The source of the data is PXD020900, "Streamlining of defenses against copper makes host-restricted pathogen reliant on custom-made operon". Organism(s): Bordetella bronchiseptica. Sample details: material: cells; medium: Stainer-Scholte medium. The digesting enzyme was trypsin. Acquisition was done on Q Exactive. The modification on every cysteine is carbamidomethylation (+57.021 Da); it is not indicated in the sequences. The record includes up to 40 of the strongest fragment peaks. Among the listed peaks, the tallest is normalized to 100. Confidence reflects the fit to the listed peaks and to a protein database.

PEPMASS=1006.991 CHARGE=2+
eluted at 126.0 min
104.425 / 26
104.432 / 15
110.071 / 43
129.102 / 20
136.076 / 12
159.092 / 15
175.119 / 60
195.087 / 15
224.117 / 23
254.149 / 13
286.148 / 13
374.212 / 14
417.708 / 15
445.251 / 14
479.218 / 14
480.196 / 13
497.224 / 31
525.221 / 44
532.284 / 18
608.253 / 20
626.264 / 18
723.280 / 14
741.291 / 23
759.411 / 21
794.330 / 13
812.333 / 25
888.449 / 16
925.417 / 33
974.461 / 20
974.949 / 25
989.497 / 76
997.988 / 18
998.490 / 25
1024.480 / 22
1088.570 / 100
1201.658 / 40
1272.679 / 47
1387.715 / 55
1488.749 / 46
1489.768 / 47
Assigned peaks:
ion	m/z
y1	175.119
y3	374.212
y4	445.251
y5	532.284
y7	759.411
y8	888.449
y9	989.497
y10	1088.570
y11	1201.658
y12	1272.679
y13	1387.715
y14	1488.749
b5	525.221
b6	626.264
b7	741.291
b8	812.333
b9	925.417
b10	1024.480
y2-NH3	286.148
b6-H2O	608.253
b7-H2O	723.280
b8-H2O	794.330
a5	497.224
parent-H2O++	997.988
parent-NH3++	998.490
internal GH	195.087
imm. H	110.071
imm. W	159.092
Potential peptides:
- WGSGHTDAIVTENLSAAQR [very high, 99%]
Formula: C85H133N27O30
Theoretical neutral mass: 2011.9712 Da
Explained intensity: 78%
Backbone bonds with an ion: 12 of 18
Protein: Gamma-glutamyl phosphate reductase (proA, Q7WH30)
Protein positions: 338-356
Species: Bordetella bronchiseptica
Stretches of unproven order: W1-H5, N13-L14, A17-Q18